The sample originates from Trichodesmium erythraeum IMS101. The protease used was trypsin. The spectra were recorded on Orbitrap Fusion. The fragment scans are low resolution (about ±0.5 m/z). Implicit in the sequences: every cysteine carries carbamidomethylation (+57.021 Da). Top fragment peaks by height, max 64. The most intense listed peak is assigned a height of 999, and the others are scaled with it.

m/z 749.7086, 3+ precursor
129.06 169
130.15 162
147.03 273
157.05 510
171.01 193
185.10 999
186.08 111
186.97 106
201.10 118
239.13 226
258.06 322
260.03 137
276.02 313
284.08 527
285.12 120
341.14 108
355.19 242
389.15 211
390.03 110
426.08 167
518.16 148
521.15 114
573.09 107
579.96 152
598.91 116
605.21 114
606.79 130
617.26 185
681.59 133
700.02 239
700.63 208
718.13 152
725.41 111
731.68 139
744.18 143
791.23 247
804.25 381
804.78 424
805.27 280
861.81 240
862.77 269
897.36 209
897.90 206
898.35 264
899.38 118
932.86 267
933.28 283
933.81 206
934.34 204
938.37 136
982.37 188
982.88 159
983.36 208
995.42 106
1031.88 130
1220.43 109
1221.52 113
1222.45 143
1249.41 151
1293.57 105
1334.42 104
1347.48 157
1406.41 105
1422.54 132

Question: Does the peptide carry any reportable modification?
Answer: No reportable modification.

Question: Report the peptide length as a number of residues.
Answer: The peptide has 21 residues.

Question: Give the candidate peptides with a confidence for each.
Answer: ALVVAADGEEAGERFDVELEK, 99%

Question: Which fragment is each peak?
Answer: 129.06 = y1-18, 147.03 = y1, 157.05 = a2, 185.10 = b2, 258.06 = y2-18, 276.02 = y2, 284.08 = b3, 355.19 = a4, 389.15 = y3, 518.16 = y4, 606.79 = b13^2, 617.26 = y5, 804.78 = y14^2, 861.81 = y15^2, 897.36 = y16^2, 933.28 = y17^2, 982.37 = y18^2, 1031.88 = y19^2, 1221.52 = y10